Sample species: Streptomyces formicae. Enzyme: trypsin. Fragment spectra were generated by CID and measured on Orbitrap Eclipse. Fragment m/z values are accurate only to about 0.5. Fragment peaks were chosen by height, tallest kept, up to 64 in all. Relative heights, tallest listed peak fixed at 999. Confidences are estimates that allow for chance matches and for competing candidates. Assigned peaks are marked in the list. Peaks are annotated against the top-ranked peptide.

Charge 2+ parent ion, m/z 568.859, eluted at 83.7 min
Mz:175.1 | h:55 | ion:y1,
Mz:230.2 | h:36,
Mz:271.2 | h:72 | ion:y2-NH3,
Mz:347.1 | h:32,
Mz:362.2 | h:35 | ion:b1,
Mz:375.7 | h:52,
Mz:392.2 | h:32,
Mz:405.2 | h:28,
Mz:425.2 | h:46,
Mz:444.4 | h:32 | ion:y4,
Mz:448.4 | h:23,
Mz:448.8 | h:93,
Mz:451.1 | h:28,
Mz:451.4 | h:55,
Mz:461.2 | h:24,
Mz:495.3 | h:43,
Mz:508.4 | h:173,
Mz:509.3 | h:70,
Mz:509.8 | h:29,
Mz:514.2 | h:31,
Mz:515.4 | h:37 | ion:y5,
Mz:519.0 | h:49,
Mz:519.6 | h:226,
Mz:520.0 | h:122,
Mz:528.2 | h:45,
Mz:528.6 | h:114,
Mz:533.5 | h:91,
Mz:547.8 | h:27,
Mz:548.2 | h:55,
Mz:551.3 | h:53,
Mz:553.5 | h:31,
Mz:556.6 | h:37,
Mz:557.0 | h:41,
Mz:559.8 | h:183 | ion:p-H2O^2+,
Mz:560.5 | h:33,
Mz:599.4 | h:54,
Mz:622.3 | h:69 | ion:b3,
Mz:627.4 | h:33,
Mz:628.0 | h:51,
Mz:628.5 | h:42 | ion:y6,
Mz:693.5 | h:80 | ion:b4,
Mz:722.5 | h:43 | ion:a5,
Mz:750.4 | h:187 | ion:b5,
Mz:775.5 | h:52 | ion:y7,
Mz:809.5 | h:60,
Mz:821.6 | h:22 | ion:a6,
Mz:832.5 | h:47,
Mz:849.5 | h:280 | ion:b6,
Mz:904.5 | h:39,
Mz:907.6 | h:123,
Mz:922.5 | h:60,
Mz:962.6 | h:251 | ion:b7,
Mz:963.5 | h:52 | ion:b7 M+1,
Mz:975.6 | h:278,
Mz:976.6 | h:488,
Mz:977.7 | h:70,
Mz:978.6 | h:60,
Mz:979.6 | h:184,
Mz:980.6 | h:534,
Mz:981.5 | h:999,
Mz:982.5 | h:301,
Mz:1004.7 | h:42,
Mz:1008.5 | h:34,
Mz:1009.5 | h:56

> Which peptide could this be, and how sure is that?
(tmtpro)-GFLAGVLR, 99%

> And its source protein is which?
VTC domain-containing protein (KY5_4274, A0A291QCE4), residues 144 to 151.

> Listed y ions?
y1, y4, y5, y6 and y7.